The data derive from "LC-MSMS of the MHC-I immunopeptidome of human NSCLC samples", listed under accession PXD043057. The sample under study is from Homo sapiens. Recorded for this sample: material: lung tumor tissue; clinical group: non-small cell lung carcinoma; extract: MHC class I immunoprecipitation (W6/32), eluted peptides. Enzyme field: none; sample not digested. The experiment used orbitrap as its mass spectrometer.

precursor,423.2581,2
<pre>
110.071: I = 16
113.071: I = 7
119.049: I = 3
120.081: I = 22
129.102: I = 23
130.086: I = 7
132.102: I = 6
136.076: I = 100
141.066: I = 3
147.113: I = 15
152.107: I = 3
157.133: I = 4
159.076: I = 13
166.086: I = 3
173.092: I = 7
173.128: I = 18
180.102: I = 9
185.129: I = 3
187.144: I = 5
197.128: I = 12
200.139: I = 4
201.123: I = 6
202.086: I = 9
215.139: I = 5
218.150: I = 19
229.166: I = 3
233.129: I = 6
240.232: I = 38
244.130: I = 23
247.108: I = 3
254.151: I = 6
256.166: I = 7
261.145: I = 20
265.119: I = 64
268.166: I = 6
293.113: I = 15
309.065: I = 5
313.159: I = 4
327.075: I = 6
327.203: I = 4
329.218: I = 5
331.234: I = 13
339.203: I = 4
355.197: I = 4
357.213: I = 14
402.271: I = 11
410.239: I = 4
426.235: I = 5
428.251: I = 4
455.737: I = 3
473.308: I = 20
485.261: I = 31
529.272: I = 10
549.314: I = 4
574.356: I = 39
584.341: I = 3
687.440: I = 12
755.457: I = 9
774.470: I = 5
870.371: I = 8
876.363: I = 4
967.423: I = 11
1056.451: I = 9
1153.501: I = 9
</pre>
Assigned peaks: y1 +K 147.113; y2 +A 218.150; y3 +L 331.234; y4 +A 402.271; y5 +A 473.308; y6 +T 574.356; y7 +L 687.440; y8 +S 774.470; b2 +AS 159.076; y1-H2O 129.102; y1-NH3 130.086; y2-H2O 200.139; y2-NH3 201.123; b2-H2O 141.066; b3-H2O 254.151; b4-H2O 355.197; b5-H2O 426.235; int TAA 244.130; int AAL 256.166; int AALA 327.203; int LTAA 357.213
Possible identities:
1) ASLTAALAK | 99%
Formula: C37H68N10O12
Error: -0.2 ppm
Explained intensity: 33%
Bonds covered: 8 of 8
Neutral mass: 844.502 Da